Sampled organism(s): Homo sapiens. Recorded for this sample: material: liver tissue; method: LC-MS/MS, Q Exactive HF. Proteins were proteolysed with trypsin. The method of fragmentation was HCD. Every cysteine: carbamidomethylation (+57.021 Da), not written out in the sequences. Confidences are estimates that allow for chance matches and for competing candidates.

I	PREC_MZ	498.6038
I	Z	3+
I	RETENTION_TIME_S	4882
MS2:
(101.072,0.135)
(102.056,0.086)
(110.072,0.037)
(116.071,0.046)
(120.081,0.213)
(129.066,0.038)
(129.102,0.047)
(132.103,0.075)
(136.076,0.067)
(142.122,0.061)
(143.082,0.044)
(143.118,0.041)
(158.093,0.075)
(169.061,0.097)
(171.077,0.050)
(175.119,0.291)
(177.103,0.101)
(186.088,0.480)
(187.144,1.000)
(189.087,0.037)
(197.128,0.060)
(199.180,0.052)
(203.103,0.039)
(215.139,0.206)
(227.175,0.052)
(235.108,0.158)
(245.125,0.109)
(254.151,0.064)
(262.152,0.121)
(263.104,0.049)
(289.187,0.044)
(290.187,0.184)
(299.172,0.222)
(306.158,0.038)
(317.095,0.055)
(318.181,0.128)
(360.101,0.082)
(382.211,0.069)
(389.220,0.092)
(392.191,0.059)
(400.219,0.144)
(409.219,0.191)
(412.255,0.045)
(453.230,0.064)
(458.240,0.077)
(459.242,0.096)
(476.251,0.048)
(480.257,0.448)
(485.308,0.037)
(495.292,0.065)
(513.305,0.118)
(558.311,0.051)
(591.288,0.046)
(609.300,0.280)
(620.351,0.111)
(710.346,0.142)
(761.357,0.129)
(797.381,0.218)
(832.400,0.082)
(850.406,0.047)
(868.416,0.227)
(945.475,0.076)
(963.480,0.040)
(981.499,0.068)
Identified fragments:
* 175.119 = y1 +R
* 262.152 = y2 +S
* 409.219 = y3 +F
* 480.257 = y4 +A
* 609.300 = y5 +E
* 710.346 = y6 +T
* 797.381 = y7 +S
* 868.416 = y8 +A
* 981.499 = y9 +L
* 215.139 = b2 +TI
* 400.219 = b4 +GQ
* 513.305 = b5 +I
* 158.093 = y1-NH3
* 245.125 = y2-NH3
* 392.191 = y3-NH3
* 591.288 = y5-H2O
* 850.406 = y8-H2O
* 197.128 = b2-H2O
* 254.151 = b3-H2O
* 382.211 = b4-H2O
* 495.292 = b5-H2O
* 187.144 = a2
* 485.308 = a5
* 171.077 = internal ST-H2O
* 186.088 = internal GQ
* 189.087 = internal ST
* 199.180 = internal IL-CO
* 227.175 = internal IL
* 235.108 = internal FS
* 299.172 = internal IGQ
* 412.255 = internal IGQI
* 101.072 = Q immonium
* 102.056 = E immonium
* 120.081 = F immonium
Ranked matches:
- TIGQILASTEAFSR - 0.99
Modified residues: none
Precursor mass error: +0.7 ppm
Cleavages seen: 11 of 13
Taxon: Homo sapiens
Measured neutral mass: 1492.790 Da
Order not shown by the fragments: T1-I2, G3-Q4